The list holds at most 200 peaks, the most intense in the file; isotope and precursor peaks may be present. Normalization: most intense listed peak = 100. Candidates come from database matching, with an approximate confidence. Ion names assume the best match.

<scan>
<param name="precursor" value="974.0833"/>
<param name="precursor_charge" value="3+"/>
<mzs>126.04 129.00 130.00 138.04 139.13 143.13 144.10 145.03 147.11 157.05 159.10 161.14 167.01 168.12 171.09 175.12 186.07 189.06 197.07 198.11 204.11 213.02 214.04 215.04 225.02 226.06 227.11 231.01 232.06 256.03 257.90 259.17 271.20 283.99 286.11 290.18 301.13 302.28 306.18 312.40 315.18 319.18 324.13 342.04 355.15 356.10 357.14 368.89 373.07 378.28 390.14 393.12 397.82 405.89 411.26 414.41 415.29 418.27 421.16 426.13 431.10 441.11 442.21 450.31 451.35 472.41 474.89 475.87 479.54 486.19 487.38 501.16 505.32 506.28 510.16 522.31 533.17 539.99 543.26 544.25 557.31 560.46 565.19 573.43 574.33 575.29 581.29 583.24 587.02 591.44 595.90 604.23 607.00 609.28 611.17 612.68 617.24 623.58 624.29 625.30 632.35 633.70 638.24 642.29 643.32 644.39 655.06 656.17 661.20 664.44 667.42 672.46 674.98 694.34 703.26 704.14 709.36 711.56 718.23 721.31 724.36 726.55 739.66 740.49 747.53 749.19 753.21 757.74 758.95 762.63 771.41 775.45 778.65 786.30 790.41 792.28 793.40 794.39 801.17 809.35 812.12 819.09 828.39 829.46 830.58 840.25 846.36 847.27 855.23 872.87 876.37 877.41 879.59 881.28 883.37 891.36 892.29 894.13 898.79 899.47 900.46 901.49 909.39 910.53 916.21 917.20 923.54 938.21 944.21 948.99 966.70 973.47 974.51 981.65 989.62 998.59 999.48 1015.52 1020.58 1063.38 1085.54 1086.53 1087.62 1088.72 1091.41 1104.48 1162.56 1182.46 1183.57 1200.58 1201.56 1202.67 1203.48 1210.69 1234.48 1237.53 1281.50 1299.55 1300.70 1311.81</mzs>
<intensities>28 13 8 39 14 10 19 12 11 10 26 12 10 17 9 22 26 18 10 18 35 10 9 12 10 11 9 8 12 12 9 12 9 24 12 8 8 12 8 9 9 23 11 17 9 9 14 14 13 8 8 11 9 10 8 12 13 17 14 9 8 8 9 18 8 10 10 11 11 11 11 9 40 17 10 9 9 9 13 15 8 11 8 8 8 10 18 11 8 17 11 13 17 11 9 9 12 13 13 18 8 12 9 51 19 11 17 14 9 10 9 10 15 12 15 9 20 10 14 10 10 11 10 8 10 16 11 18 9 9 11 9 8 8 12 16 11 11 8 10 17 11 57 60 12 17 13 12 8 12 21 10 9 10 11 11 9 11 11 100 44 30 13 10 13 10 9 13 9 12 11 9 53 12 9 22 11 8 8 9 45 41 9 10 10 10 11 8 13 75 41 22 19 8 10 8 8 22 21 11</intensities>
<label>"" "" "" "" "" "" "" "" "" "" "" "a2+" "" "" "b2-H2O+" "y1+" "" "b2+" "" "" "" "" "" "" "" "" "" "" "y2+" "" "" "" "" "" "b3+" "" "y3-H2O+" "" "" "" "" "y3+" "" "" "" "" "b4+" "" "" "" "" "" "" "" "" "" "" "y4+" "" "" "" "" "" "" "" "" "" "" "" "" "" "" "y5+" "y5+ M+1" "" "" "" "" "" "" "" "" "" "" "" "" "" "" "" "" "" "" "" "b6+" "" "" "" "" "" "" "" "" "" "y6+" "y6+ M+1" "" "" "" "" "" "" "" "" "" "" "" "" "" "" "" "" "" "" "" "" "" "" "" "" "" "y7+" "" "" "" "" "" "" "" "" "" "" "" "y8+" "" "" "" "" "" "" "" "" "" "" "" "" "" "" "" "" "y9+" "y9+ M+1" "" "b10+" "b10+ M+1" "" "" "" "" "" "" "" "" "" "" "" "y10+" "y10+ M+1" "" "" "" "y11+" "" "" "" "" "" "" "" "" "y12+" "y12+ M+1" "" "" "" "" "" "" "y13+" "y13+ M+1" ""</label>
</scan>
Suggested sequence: TSPADHGGSVGS(+79.97)ESGGSAVDSVAGEHSVSGR
Confidence: 0.55
Other candidates: TSPADHGGS(+79.97)VGSESGGSAVDSVAGEHSVSGR (0.30); TSPADHGGSVGSES(+79.97)GGSAVDSVAGEHSVSGR (0.05)
The site of the modification is ambiguous.
Species: Mus musculus

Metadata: The biological material was derived from Mus musculus. The mass spectrometer used for acquisition was Orbitrap Fusion Lumos. MS2 resolution: low (0.5 m/z tolerance).